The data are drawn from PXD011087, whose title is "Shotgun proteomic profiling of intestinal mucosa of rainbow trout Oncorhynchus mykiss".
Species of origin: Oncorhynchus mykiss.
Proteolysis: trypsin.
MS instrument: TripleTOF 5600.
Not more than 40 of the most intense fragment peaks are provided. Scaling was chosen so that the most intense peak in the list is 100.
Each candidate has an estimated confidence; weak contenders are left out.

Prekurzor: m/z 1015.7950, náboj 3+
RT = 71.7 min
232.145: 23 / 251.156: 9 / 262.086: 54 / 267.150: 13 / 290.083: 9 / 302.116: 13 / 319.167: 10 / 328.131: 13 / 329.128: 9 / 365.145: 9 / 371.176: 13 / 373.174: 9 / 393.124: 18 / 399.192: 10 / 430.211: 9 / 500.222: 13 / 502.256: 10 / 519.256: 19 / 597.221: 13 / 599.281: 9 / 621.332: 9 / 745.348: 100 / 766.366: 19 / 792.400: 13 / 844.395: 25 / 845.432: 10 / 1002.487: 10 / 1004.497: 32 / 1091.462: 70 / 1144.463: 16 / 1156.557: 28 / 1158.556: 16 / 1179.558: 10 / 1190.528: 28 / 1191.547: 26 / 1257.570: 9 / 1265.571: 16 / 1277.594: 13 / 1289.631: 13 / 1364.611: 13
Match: TC(+57.02)MVAGWSNHLPIC(+57.02)EVVSC(+57.02)VPEATDGR
Certainty: probable, 90%
Molecular formula: C127H201N37O42S4; Explained intensity: 51%; Bonds covered: 10 of 26; Precursor neutral mass: 3044.363 Da
Interpreted peaks:
262.086	b2
290.083	internal C(+57.02)E
371.176	internal PIC(+57.02)
373.174	y7^2+
393.124	b3
430.211	y4-18
519.256	y5
599.281	internal PIC(+57.02)EV
745.348	y7
1091.462	y10
1144.463	b10
1190.528	y11
1257.570	b11
1277.594	y23^2+
1289.631	y12